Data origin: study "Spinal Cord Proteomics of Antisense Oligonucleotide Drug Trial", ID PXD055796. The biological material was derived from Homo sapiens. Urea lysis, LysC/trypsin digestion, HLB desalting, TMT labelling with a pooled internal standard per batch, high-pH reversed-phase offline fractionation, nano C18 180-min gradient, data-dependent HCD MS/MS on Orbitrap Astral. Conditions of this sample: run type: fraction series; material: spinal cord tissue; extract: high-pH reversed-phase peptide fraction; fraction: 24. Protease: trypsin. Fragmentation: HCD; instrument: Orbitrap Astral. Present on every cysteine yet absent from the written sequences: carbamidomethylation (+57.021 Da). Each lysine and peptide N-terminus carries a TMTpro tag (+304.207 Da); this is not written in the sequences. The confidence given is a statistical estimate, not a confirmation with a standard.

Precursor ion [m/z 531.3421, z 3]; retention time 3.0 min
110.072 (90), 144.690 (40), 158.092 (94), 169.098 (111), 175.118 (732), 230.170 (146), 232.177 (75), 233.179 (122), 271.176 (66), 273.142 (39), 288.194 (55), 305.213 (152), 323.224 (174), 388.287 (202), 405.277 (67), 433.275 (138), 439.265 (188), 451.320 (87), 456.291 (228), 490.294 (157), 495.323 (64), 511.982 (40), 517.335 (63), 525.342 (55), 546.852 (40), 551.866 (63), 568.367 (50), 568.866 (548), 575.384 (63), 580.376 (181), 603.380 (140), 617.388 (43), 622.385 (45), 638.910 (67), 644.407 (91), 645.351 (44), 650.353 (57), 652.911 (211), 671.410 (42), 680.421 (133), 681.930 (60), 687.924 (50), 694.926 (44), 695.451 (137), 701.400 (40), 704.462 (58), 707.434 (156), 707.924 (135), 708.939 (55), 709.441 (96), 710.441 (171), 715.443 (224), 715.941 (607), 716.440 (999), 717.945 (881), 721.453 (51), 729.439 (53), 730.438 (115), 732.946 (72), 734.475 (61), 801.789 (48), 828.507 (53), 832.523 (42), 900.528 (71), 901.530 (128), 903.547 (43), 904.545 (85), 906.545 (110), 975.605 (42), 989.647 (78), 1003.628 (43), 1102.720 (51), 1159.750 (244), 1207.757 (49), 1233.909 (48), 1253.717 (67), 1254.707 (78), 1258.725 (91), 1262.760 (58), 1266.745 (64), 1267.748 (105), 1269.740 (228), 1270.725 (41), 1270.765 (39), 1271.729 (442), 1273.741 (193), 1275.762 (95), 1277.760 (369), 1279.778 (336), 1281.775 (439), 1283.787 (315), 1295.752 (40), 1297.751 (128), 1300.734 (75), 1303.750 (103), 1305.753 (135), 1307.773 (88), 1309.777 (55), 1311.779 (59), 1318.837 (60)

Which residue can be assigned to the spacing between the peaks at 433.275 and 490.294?
Difference 57.019, in line with glycine (G) (residue mass 57.021).

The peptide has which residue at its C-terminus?
Arginine (R).

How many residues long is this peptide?
The peptide is 9 residues long.

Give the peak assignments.
m/z 158.092: y(1)-NH3
m/z 175.118: y(1)
m/z 271.176: y(2)-NH3
m/z 305.213: tag ion
m/z 405.277: a(1)
m/z 433.275: b(1)
m/z 439.265: y(4)-NH3
m/z 456.291: y(4)
m/z 490.294: b(2)
m/z 495.323: y(6)++
m/z 525.342: parent-H2O+++
m/z 551.866: y(7)++
m/z 568.866: b(5)++
m/z 575.384: a(3)
m/z 580.376: y(8)++
m/z 603.380: b(3)
m/z 617.388: b(6)++
m/z 644.407: b(7)-NH3++
m/z 652.911: b(7)++
m/z 704.462: internal-GITK
m/z 709.441: b(8)++
m/z 989.647: y(6)
m/z 1102.720: y(7)
m/z 1159.750: y(8)

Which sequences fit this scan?
QGITKPAIR, probability 99%

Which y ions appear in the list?
y1, y4, y6, y7 and y8.

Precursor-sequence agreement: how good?
The mass error is -1.4 ppm, as the calculated m/z is 531.3428.

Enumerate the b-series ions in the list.
b1, b2, b3, b5, b6, b7 and b8.

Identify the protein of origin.
Histone H4 (H4C1, P62805), residues 28 to 36.